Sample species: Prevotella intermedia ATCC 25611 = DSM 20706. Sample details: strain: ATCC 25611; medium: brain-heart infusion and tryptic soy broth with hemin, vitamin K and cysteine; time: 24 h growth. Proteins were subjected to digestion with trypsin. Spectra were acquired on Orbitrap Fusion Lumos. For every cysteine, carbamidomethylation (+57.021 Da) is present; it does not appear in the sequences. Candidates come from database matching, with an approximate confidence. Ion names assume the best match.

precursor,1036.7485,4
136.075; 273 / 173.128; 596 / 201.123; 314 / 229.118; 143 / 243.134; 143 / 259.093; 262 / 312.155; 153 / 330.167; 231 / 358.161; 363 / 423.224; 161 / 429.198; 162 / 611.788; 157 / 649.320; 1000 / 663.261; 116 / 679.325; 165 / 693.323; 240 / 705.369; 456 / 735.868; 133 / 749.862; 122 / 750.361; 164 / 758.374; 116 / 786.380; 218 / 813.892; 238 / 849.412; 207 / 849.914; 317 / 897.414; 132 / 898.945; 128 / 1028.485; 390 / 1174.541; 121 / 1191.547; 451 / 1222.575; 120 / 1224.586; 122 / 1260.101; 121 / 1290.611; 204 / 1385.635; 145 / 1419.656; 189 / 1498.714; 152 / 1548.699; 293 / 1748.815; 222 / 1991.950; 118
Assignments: imm(Y) at 136.075 | a2 at 173.128 | b2 at 201.123 | int VE at 229.118 | int LE at 243.134 | int EE at 259.093 | b3-H2O at 312.155 | b3 at 330.167 | int VEE at 358.161 | y3 at 423.224 | int AVEE at 429.198 | b11++ at 611.788 | y5 at 649.320 | int PGESEY at 663.261 | b12++ at 693.323 | b6-H2O at 705.369 | b13++ at 749.862 | b13++ M+1 at 750.361 | y6 at 786.380 | b14++ at 813.892 | b15++ at 849.412 | b15++ M+1 at 849.914 | y7-NH3 at 897.414 | b16++ at 898.945 | y8 at 1028.485 | y19++ at 1174.541 | y9 at 1191.547 | b11 at 1222.575 | y10 at 1290.611 | b12 at 1385.635 | y11 at 1419.656 | b13 at 1498.714 | y12 at 1548.699 | y14 at 1748.815
Best hit: SLEQKHPGESEYLQAVEEVLESIEEVYNQHPEFEK (99%)
Precursor mass error: +1.3 ppm
Share of listed intensity explained: 92%
Bond coverage: 17 of 34
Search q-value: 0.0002
Measured neutral mass: 4142.965 Da
Specificity: one end was not made by the enzyme
Stretches of unproven order: S1-L2, Q4-E11, E17-E21, S22-I23, N28-Q29, P31-E32, F33-K35